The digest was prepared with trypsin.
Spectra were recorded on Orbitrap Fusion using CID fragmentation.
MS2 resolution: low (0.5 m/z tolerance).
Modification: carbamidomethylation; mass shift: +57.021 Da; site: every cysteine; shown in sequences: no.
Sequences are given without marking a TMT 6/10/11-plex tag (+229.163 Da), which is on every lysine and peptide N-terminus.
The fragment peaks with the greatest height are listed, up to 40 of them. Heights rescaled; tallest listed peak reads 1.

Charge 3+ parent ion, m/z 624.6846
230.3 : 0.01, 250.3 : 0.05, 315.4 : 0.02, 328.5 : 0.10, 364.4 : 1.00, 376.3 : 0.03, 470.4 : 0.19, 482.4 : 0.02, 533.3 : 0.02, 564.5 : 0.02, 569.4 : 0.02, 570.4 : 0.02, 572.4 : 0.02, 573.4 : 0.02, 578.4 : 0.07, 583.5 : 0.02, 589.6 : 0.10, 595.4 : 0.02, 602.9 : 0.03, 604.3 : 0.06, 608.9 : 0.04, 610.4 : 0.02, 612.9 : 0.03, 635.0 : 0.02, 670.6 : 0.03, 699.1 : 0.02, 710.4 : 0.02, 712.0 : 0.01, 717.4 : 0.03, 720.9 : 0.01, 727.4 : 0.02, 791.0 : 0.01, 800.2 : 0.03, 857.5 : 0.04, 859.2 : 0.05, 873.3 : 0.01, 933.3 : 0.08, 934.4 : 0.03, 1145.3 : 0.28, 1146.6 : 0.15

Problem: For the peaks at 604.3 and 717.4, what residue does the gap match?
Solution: gap=113.1; residue=leucine or isoleucine (L/I); residue mass=113.1

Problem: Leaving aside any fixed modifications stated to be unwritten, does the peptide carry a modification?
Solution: No, none.

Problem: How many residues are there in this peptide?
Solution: The peptide has 15 residues.

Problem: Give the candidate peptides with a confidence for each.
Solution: LRLDPDSEIATTGVR (firm)

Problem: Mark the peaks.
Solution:
  364.4 b4++
  1145.3 y11
  470.4 b6++
  933.3 y9
  578.4 b8++
  604.3 y6
  250.3 b2++
  670.6 b10++
  717.4 y7
  934.4 y9 isotope
  800.2 b13++
  533.3 y5
  482.4 b2-NH3
  710.4 b4-NH3
  635.0 b9++

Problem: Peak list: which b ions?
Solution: b2, b4, b6, b8, b9, b10 and b13.

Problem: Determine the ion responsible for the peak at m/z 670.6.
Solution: The signal at m/z 670.6 corresponds to b10++, namely the first 10 residues (LRLDPDSEIA), charge 2+.

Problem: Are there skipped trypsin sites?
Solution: missed=1; after R2.

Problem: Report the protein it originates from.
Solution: E3 SUMO-protein ligase PIAS4 (PIAS4, Q8N2W9), residues 307 to 321.